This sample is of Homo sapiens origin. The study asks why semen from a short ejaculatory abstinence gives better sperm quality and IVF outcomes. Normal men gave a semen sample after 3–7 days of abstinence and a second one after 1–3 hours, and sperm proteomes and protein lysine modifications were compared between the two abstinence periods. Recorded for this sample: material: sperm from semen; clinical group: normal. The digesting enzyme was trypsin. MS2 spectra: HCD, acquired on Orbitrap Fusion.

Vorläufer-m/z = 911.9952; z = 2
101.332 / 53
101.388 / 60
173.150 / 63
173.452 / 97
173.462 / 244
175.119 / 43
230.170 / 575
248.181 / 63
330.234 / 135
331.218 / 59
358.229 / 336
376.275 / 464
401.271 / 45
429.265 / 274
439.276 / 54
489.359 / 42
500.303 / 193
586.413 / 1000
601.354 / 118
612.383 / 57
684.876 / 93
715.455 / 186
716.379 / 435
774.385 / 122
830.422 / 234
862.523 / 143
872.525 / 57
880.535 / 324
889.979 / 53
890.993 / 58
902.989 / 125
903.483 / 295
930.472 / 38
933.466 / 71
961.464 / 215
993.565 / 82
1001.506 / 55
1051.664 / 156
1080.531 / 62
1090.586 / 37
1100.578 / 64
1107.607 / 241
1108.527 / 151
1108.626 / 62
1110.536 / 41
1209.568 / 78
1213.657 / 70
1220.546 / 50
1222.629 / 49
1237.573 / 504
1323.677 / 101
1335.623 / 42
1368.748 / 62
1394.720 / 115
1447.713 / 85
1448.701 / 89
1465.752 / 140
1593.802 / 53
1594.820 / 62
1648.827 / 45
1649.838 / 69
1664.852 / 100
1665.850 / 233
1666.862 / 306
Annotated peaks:
376.28: y(1)+ +K[TMT6plex]
489.36: y(2)+ +L
586.41: y(3)+ +P
715.46: y(4)+ +E
862.52: y(5)+ +F
993.57: y(6)+ +M
1107.61: y(7)+ +N
1222.63: y(8)+ +D
1323.68: y(9)+ +T
1394.72: y(10)+ +A
1465.75: y(11)+ +A
358.23: b(1)+ +[TMT6plex]-Q
429.27: b(2)+ +A
500.30: b(3)+ +A
601.35: b(4)+ +T
716.38: b(5)+ +D
830.42: b(6)+ +N
961.46: b(7)+ +M
1108.53: b(8)+ +F
1237.57: b(9)+ +E
1447.71: b(11)+ +PL
1090.59: y(7)-NH3+
1220.55: b(9)-NH3+
330.23: a(1)+
401.27: a(2)+
933.47: a(7)+
1080.53: a(8)+
902.99: precursor-H2O++
903.48: precursor-NH3++
230.17: intact tag
What it could be:
* [TMT6plex]-QAATDNMFEPLK[TMT6plex], firm, 99%
PTMs: a TMT 6/10/11-plex tag on the N-terminus and a TMT 6/10/11-plex tag on K12 | Mass error: +3.2 ppm | Matched intensity: 68% | Cleavages seen: 11 of 11 | From protein: Dynein axonemal heavy chain 17 (DNAH17, Q9UFH2) | Protein positions: 1136-1147 | Residues whose order the peaks leave open: none